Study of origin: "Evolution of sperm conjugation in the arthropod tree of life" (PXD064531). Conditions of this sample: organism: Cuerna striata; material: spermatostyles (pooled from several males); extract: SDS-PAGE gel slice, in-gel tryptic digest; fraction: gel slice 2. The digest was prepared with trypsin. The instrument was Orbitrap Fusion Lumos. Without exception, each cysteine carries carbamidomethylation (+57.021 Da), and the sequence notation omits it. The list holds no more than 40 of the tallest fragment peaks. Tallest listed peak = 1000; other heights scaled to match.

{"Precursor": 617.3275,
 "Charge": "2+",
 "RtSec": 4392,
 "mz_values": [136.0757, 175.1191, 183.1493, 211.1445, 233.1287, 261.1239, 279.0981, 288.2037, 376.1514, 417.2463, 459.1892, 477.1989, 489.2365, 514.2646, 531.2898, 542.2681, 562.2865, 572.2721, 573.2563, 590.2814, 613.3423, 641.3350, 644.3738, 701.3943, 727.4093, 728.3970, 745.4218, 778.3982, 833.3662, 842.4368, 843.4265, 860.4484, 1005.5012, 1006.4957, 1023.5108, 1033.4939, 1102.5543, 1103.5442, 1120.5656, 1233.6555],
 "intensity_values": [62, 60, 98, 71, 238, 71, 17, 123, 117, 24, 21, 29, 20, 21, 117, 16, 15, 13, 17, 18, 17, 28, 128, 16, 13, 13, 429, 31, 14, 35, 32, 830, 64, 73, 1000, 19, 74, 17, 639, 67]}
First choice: LPYDTLNEIR, near certain, 99%
PTMs: none | Molecular formula: C55H88N14O18 | Theoretical neutral mass: 1232.6401 Da | Precursor error: +0.3 ppm
Peaks accounted for: y8 = 1023.5108, y7 = 860.4484, y9 = 1120.5656, y6 = 745.4218, int PY-CO = 233.1287, y5 = 644.3738, y2 = 288.2037, int PYD = 376.1514, y4 = 531.2898, a2 = 183.1493, y9-H2O = 1102.5543, y8-H2O 13C = 1006.4957, b2 = 211.1445, int PY = 261.1239, p = 1233.6555, y8-H2O = 1005.5012, imm. Y = 136.0757, y1 = 175.1191, y7-H2O = 842.4368, y7-NH3 = 843.4265, int PYDT = 477.1989, y3 = 417.2463, y4-NH3 = 514.2646, b4 = 489.2365, b5 = 590.2814, y9-NH3 = 1103.5442, int YD = 279.0981, a5 = 562.2865, b5-H2O = 572.2721, y6-H2O = 727.4093, y6-NH3 = 728.3970